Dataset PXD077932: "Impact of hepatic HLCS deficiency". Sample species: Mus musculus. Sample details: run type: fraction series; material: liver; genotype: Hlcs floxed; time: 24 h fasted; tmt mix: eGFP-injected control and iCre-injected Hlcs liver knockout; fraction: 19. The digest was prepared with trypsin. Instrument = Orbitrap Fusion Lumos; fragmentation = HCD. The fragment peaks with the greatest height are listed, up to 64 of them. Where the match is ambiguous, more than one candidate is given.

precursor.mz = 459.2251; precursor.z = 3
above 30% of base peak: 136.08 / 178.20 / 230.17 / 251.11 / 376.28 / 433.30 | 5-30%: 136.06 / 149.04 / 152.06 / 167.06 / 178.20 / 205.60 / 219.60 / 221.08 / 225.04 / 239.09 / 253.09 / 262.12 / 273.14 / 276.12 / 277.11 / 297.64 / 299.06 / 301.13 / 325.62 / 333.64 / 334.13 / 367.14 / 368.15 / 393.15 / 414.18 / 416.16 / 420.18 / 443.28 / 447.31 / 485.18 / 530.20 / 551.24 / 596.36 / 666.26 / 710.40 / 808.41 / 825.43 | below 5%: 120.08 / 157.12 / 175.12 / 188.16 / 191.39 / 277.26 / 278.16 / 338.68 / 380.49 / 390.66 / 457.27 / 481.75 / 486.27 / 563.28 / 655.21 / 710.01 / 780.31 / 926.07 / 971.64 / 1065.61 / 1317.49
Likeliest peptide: [Acetyl]-AHYHDNYGK[TMT6plex] - secure
Share of listed intensity explained: 53%; Bonds covered: 7 of 8; From protein: Uricase (Uox, P25688); Measured neutral mass: 1374.653 Da; Order taken from the database: A1-H2
Fragment ions: [(136.08, "immonium Y"), (230.17, "whole tag"), (251.11, "b2"), (253.09, "int HD"), (273.14, "int HY-CO"), (276.12, "b4²⁺"), (301.13, "int HY"), (333.64, "b5²⁺"), (367.14, "int HDN"), (376.28, "y1"), (390.66, "b6²⁺"), (414.18, "b3"), (416.16, "int YHD"), (433.30, "y2"), (481.75, "y6²⁺"), (530.20, "int YHDN"), (551.24, "b4"), (563.28, "y7²⁺"), (596.36, "y3"), (666.26, "b5"), (710.40, "y4"), (780.31, "b6"), (808.41, "y5-NH3"), (825.43, "y5")]